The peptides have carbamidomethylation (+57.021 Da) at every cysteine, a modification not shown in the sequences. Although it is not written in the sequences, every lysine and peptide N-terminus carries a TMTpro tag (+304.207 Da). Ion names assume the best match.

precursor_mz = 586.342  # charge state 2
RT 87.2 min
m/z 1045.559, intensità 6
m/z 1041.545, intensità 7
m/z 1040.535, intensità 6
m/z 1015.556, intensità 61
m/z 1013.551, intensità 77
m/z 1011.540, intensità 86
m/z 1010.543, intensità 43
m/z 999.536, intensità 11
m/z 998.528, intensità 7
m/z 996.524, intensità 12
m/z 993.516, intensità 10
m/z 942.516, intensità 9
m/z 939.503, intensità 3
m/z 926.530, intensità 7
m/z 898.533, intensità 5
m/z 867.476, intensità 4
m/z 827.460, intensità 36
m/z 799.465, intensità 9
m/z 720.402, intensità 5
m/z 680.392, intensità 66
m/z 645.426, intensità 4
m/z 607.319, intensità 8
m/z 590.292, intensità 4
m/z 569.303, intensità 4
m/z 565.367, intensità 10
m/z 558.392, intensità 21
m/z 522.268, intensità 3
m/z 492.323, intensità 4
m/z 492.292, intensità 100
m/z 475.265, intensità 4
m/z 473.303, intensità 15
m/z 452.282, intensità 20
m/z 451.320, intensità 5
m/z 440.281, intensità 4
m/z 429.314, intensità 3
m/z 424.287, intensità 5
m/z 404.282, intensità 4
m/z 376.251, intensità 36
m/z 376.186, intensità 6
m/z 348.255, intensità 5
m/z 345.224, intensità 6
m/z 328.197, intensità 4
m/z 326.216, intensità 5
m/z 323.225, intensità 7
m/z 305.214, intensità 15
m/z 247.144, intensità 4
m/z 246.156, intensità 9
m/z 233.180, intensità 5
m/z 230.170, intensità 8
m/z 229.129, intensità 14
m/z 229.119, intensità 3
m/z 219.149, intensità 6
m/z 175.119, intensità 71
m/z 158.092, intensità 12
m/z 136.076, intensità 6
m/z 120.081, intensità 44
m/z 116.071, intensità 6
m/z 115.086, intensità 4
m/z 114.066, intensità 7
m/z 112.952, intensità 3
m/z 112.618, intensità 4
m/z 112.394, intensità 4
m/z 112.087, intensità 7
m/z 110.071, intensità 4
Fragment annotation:
- y1 +R, 175.12
- y2 +A, 246.16
- y3 +V, 345.22
- y4 +F, 492.29
- y5 +D, 607.32
- y6 +I, 720.40
- b1 +F, 452.28
- b2 +I, 565.37
- b3 +D, 680.39
- b4 +F, 827.46
- b5 +V, 926.53
- y1-NH3, 158.09
- y2-NH3, 229.13
- y3-NH3, 328.20
- y4-NH3, 475.27
- y5-NH3, 590.29
- a1, 424.29
- a4, 799.47
- a5, 898.53
- FV-CO internal, 219.15
- ID internal, 229.12
- FV internal, 247.14
- IDF internal, 376.19
- immonium R-NH3, 112.09
- immonium F, 120.08
- intact tag, 305.21
Match: FIDFVAR
Est. probability: 0.99
Lower-ranked matches: n/a
Modifications: only the fixed ones | Formula: C50[13C]7H87N11[15N]2O13 | Bond coverage: 6 of 6 | Species: Homo sapiens | Neutral mass: 1170.669 Da | Specificity: one end was not made by the enzyme | Stretches of unproven order: none

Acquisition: The sample was sourced from Homo sapiens. Peptides were produced with trypsin as the protease. The peptide ions were fragmented by HCD; the mass spectrometer was Orbitrap Exploris 480.